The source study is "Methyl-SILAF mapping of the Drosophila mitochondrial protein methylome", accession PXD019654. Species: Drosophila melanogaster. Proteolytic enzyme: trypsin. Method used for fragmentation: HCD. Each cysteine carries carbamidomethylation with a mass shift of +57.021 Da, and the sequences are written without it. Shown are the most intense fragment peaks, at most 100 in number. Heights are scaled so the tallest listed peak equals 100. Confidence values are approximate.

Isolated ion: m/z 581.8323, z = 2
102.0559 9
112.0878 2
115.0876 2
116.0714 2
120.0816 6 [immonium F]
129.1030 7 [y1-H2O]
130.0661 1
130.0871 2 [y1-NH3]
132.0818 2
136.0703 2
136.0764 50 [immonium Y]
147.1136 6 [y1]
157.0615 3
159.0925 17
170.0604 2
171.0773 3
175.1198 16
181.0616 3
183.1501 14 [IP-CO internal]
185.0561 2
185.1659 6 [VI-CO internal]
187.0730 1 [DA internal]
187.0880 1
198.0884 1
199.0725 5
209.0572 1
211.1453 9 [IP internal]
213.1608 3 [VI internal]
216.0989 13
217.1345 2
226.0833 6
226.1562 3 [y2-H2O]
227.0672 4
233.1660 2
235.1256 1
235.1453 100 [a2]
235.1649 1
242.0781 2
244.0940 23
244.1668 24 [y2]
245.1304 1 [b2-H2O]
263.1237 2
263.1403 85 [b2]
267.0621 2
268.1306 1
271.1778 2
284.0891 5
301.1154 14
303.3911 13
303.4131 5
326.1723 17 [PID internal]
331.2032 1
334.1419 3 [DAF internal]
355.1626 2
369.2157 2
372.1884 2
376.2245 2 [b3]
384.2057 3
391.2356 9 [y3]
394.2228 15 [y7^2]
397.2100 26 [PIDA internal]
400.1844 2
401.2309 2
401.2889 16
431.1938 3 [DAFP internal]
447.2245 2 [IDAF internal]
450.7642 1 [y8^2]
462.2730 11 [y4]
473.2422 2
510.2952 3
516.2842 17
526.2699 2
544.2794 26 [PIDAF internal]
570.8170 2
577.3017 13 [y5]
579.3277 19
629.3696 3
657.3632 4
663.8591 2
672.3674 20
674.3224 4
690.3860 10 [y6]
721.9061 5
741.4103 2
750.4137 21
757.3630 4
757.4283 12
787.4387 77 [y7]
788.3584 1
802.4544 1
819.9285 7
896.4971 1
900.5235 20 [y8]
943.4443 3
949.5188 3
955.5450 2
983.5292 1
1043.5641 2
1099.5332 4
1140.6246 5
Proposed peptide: YVIPIDAFPK
Posterior probability: 99%
Mods: none
Molecular formula: C58H87N11O14
Monoisotopic mass: 1161.6434 Da
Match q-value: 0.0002
Order not shown by the fragments: Y1-V2
Another precursor seems to contribute: NEGVWPFRPGSDILR (3+, m/z 581.64): 175.1198: y1; 244.0940: b2; 301.1154: b3; 400.1844: b4; 401.2889: y3; 757.4283: y7